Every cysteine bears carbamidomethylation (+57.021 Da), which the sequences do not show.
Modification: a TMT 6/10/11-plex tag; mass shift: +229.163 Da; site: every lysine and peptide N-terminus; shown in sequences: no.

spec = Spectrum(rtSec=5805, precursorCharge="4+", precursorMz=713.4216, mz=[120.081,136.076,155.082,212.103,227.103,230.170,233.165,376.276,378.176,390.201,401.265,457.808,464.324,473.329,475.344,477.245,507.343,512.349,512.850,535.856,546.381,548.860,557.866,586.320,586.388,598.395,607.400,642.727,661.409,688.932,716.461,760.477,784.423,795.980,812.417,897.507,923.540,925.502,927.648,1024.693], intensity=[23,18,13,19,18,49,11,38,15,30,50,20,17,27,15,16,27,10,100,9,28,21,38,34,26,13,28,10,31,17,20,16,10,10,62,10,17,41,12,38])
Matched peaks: 120.081 F immonium, 155.082 int PG, 212.103 int PGG, 227.103 int PE, 230.170 cleaved tag, 376.276 y1+, 390.201 b1+, 464.324 y4++, 473.329 y2+, 512.850 y5++, 586.320 b3+, 586.388 y6++, 642.727 y14+++, 716.461 y8++, 784.423 a5+, 812.417 b5+, 897.507 a6+, 925.502 b6+, 927.648 y4+, 1024.693 y5+
First choice: CPVPEIPGGPSVFIFPPKPK
Posterior probability: 99%
Alternatives: nothing close
Modified residues: only the fixed ones
Elemental formula: C128[13C]12H219N26[15N]3O31S
Calculated monoisotopic mass: 2849.6486 Da
Precursor mass error: +3.0 ppm
Intensity explained: 59%
Bond coverage: 10 of 19
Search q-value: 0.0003
Precursor neutral mass: 2849.657 Da
Residues whose order the peaks leave open: P2-V3, P4-E5, P7-V12, F13-I14, P17-K18
Probably co-isolated: VKDLVTVYVDAVK, 3+, precursor 712.78. Ions: 475.344 y2+, 546.381 y3+, 661.409 y4+, 760.477 y5+, 923.540 y6+

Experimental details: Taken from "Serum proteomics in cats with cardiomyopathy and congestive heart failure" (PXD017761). The biological source of the sample is Felis catus. Conditions of this sample: material: serum. Digestion: trypsin. Tandem mass spectra were obtained on Q Exactive.